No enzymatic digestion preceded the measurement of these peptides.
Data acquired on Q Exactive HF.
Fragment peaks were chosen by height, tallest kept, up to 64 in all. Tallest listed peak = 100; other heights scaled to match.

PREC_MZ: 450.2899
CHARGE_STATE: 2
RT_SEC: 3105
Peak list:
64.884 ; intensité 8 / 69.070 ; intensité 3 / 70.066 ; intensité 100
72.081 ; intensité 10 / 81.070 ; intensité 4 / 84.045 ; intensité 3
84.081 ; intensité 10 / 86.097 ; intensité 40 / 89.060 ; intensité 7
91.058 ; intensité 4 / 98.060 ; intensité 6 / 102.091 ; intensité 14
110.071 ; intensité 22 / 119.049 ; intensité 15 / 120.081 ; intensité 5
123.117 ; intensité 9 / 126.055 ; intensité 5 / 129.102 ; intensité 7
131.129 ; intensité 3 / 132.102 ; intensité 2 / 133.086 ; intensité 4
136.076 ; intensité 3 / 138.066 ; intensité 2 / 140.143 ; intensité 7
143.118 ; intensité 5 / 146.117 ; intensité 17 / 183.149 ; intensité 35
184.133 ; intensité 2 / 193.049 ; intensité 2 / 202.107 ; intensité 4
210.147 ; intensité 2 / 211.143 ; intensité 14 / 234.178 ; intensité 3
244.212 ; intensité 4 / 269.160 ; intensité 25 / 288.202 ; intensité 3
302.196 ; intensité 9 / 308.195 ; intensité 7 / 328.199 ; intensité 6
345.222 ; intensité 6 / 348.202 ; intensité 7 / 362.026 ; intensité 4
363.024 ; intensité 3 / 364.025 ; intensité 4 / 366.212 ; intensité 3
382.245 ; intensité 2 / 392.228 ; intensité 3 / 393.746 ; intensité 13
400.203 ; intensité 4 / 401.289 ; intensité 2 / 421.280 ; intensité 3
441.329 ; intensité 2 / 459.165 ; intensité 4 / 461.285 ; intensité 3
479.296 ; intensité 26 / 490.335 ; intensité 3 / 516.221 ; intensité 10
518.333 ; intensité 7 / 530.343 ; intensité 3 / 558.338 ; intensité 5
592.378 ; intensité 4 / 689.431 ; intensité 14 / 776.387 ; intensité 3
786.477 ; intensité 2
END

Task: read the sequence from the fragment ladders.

Charge 2+ and m/z 450.2899 put the neutral mass of the precursor at 898.565 Da.

Series: y; read from: C-terminus; start: water plus a proton (19.018):
y1 132.102: +113.084 = L/I
y2 269.160: +137.058 = H
y3 382.245: +113.085 = L/I
y4 479.296: +97.051 = P
y5 592.378: +113.082 = L/I
y6 689.431: +97.053 = P
y7 786.477: +97.046 = P
What is left from the last y ion to MH+: 113.10 = L/I

Reading the b ions from the N-terminus, with a proton (1.007) as the start:
b2 211.143: +210.136 = a mass that would fit L/I + P
b3 308.195: +97.052 = P
b4 421.280: +113.085 = L/I
b5 518.333: +97.053 = P
Interval from the last b ion to the full peptide (MH+ less H2O): 363.23 = a gap of unknown composition

The match is the peptide LPPLPLHI. Its calculated mass is 898.564 Da. The ladders do not distinguish L from I.

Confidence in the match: near certain
Matched peaks: 70.066: immonium P, 86.097: immonium L/I, 110.071: immonium H, 132.102: y1, 183.149: a2, 211.143: b2, 269.160: y2, 308.195: b3, 345.222: y6^2, 348.202: int(PLH), 382.245: y3, 393.746: y7^2, 421.280: b4, 461.285: y4-18, 479.296: y4, 490.335: a5, 518.333: b5, 558.338: int(PLPLH), 592.378: y5, 689.431: y6, 786.477: y7